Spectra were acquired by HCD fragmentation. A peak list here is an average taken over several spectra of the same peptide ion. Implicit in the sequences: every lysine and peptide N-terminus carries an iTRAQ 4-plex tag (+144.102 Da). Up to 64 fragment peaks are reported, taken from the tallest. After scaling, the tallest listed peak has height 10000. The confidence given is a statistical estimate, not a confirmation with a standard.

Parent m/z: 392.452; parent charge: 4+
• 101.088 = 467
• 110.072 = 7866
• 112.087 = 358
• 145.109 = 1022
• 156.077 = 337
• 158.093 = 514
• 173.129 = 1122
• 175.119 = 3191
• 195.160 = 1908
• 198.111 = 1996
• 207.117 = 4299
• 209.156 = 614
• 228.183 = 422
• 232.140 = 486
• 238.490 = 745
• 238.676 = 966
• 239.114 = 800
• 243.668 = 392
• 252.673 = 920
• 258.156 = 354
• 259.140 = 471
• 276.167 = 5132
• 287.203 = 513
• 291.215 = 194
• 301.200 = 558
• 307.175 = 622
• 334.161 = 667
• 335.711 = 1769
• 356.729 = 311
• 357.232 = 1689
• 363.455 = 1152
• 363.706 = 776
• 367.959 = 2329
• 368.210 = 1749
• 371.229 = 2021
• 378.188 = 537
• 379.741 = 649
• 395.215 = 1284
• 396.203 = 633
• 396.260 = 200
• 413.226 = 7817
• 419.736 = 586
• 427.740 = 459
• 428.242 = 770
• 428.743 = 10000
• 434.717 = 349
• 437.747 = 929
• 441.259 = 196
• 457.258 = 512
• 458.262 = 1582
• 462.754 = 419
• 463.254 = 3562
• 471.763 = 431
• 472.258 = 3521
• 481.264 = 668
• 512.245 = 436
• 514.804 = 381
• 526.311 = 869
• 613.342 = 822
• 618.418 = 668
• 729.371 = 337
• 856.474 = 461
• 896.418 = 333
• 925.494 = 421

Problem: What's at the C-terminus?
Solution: R = arginine.

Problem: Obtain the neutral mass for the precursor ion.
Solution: 1565.779 Da [(m/z − 1.00728) × 4].

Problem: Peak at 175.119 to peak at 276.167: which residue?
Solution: With a residue mass of 101.048, threonine (T) matches the gap of 101.048.

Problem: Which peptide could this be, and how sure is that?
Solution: KSPS(+79.97)ADSIHTR, good; KS(+79.97)PSADSIHTR, speculative
The site of the modification is ambiguous.

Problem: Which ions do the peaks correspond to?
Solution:
* 110.072 = imm H
* 112.087 = imm R-NH3
* 145.109 = tag ion
* 158.093 = y1-NH3+
* 175.119 = y1+
* 198.111 = y3-H2O++
* 207.117 = y3++
* 209.156 = b1++
* 239.114 = HT internal
* 243.668 = b2-H2O++
* 252.673 = b2++
* 258.156 = y2-H2O+
* 259.140 = y2-NH3+
* 276.167 = y2+
* 301.200 = b3++
* 307.175 = y5++
* 335.711 = b4-H3PO4++
* 367.959 = prec-H3PO4++++
* 368.210 = prec-H3PO4++++ 13C
* 371.229 = b5-H3PO4++
* 395.215 = y3-H2O+
* 396.203 = y3-NH3+
* 413.226 = y3+
* 428.743 = b6-H3PO4++
* 434.717 = y8-H3PO4++
* 472.258 = b7-H3PO4++
* 512.245 = b7-H2O++
* 526.311 = y4+
* 613.342 = y5+
* 856.474 = b6-H3PO4+

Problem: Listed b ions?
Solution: b1, b2 and b3.